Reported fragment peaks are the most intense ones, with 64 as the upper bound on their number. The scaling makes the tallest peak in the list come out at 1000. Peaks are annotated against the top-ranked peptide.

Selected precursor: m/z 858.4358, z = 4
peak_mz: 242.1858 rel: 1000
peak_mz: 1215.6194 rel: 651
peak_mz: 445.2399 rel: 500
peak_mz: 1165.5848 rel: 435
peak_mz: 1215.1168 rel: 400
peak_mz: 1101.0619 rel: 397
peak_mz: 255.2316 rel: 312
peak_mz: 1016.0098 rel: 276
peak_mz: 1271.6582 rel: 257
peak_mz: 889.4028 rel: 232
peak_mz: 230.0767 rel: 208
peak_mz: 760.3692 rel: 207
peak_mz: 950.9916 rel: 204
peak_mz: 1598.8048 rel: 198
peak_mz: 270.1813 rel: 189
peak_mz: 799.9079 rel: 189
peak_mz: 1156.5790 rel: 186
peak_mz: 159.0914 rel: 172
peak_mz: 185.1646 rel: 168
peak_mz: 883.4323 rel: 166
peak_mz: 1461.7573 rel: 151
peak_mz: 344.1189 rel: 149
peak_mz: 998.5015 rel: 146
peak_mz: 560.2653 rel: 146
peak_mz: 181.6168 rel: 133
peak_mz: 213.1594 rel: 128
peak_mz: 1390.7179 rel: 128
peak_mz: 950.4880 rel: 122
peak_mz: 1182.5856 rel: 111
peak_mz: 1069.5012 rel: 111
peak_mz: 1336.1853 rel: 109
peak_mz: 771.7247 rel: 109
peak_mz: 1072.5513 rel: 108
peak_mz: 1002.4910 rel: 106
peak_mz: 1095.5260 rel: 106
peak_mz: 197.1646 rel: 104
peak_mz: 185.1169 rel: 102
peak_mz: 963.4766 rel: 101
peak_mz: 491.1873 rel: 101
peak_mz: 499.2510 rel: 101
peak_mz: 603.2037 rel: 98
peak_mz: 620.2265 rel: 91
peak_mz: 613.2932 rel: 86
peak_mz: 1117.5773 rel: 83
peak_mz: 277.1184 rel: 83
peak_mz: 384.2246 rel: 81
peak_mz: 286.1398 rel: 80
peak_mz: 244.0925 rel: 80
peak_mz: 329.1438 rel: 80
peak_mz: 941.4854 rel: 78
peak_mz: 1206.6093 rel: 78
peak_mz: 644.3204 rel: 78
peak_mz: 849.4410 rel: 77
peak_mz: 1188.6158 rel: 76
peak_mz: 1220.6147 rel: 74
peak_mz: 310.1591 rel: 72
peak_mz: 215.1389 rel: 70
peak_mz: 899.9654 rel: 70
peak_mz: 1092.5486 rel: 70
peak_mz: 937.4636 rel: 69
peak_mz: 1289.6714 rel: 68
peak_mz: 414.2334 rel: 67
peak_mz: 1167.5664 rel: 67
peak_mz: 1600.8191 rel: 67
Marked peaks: 242.1858 [a2]; 1215.6194 [y24^2+ isotope]; 445.2399 [y5]; 1165.5848 [y23^2+]; 1215.1168 [y24^2+]; 1101.0619 [y22^2+]; 1016.0098 [y20^2+]; 1271.6582 [y25^2+]; 889.4028 [b7]; 230.0767 [internal ND]; 760.3692 [b6]; 950.9916 [y19^2+ isotope]; 1598.8048 [y16]; 270.1813 [b2]; 799.9079 [y16^2+]; 1156.5790 [y23-H2O^2+]; 185.1646 [internal IV-CO]; 1461.7573 [y15]; 344.1189 [internal NDN]; 560.2653 [y6]; 213.1594 [internal IV]; 1390.7179 [y14]; 950.4880 [y19^2+]; 1336.1853 [b24^2+]; 1072.5513 [y21^2+]; 1002.4910 [b8]; 1095.5260 [b31^3+]; 491.1873 [internal NDNF]; 499.2510 [b4]; 613.2932 [b5]; 1117.5773 [y11]; 277.1184 [internal FE]; 384.2246 [b3]; 286.1398 [internal VEG]; 941.4854 [y19-H2O^2+]; 1206.6093 [y24-NH3^2+]; 849.4410 [y17^2+]; 1188.6158 [y12]; 899.9654 [y18^2+]; 1092.5486 [y22-NH3^2+]; 1289.6714 [y13]
Plausible peptides:
1. (+57.02)-VINDNFEIVEGLMTTVHATTATQKTVDGPSGK 0.50

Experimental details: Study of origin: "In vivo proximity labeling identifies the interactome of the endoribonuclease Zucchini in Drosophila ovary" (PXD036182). The sample under study is from Drosophila melanogaster. Sample conditions: material: ovary; extract: streptavidin-enriched biotinylated peptides. Proteolysis: trypsin. Instrument: Orbitrap Eclipse (fragmentation by HCD).